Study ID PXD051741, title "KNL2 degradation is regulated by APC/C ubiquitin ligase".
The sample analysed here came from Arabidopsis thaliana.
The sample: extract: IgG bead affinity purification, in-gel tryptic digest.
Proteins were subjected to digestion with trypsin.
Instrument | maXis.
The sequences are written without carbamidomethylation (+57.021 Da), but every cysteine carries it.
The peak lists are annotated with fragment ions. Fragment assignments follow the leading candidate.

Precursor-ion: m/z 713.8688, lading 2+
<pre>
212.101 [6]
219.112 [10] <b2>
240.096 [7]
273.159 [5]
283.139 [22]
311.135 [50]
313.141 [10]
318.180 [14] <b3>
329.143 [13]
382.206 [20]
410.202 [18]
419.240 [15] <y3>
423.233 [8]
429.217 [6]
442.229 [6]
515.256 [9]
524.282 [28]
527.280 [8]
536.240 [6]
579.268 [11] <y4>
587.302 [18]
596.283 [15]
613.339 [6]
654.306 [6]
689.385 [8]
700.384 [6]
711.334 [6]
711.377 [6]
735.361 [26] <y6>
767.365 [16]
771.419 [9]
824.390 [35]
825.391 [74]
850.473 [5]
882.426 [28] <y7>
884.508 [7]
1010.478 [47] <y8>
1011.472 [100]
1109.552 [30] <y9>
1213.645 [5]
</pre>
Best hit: FAVVQFGVCPFR
Match confidence: 99%
Other possibilities: none in contention
Elemental formula: C68H99N17O15S; Monoisotopic mass: 1425.7227 Da; Precursor mass error: +0.2 ppm; Matched intensity: 25%; Precursor neutral mass: 1425.723 Da; Residues whose order the peaks leave open: F1-A2, G7-V8, P10-R12